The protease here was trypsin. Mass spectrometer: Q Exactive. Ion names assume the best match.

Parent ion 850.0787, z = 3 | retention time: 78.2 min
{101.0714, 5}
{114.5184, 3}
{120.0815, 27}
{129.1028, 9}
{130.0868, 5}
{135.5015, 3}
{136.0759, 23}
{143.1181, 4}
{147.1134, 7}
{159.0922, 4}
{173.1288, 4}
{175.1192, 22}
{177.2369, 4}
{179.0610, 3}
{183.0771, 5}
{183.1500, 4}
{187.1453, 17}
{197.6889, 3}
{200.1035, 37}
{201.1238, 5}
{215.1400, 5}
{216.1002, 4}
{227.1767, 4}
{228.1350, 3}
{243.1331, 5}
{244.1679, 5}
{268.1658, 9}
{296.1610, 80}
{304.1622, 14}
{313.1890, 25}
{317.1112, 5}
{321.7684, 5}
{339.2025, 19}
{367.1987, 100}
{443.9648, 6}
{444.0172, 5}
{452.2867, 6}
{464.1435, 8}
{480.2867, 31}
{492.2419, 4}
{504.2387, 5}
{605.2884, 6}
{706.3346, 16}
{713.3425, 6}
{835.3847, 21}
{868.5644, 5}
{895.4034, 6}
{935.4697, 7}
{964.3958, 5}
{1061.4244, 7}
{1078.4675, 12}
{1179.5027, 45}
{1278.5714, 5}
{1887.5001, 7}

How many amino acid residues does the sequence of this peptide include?
It contains 23 residues.

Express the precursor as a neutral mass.
Mass (neutral) 2547.214 Da, computed as (m/z − 1.00728) × 3.

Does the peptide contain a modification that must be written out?
Modified: yes (cyclisation to pyroglutamate on the N-terminus and oxidation on M12).

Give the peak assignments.
y1 +R 175.12, y2 +E 304.16, y4 +AE 504.24, y5 +T 605.29, y6 +T 706.33, y7 +E 835.38, y9 +NE 1078.47, y10 +T 1179.50, y11 +V 1278.57, b2 +[-17.0265]-QA 183.08, b3 +L 296.16, b4 +A 367.20, b5 +L 480.29, y9-NH3 1061.42, a3 268.17, a4 339.20, a5 452.29, int IS-CO 173.13, int LT-CO 187.15, int IS 201.12, int LT 215.14, int TN 216.10, int LL 227.18, int SDN 317.11, int SDNM[+15.9949] 464.14, imm(Q) 101.07

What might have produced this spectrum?
[-17.0265]-QALALLTISDNM[+15.9949]VTNEETTAEER - 99%

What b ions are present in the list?
b2, b3, b4 and b5.

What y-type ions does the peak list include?
y1, y2, y4, y5, y6, y7, y9, y10 and y11.

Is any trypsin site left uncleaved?
None.